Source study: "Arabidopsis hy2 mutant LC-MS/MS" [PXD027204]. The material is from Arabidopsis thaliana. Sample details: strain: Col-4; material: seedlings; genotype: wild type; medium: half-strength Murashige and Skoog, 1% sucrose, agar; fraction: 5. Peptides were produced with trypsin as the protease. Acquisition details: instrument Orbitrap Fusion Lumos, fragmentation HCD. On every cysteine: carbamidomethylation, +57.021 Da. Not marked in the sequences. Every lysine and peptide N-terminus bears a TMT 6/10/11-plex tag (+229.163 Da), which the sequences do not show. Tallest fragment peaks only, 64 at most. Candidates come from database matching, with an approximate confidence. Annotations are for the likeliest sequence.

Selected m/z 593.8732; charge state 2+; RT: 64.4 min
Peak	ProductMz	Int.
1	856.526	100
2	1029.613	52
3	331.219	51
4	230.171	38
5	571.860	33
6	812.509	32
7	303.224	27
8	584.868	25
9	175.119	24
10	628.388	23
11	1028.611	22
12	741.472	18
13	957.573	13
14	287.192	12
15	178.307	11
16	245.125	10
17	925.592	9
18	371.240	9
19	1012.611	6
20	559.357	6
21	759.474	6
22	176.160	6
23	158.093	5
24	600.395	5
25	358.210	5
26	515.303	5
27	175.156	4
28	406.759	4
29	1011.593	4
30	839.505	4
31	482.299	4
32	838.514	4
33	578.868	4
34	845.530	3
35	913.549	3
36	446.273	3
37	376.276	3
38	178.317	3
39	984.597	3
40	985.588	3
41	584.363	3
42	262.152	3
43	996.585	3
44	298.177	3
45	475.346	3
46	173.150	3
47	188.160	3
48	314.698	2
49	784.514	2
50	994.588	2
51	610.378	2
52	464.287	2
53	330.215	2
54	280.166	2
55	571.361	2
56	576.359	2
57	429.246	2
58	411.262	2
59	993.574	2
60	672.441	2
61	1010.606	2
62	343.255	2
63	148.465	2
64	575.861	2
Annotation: y1 (175.119); y2 (262.152); y4 (446.273); y5 (559.357); y6 (672.441); y7 (759.474); y8 (856.526); b1 (331.219); b3 (515.303); b4 (628.388); b5 (741.472); b6 (812.509); b7 (925.592); y1-NH3 (158.093); y2-NH3 (245.125); y3-NH3 (358.210); y4-NH3 (429.246); y8-H2O (838.514); y8-NH3 (839.505); b4-H2O (610.378); a1 (303.224); a4 (600.395); a6 (784.514); precursor-H2O 2+ (584.868); int. PSI-H2O (280.166); int. PSI (298.177); int. PSIL (411.262); int. PSILA (482.299); tag ion (230.171)
Best hit: TPSILALSR (0.99)
Theoretical neutral mass: 1185.7284 Da
Backbone bonds with an ion: 8 of 8
Neutral mass: 1185.732 Da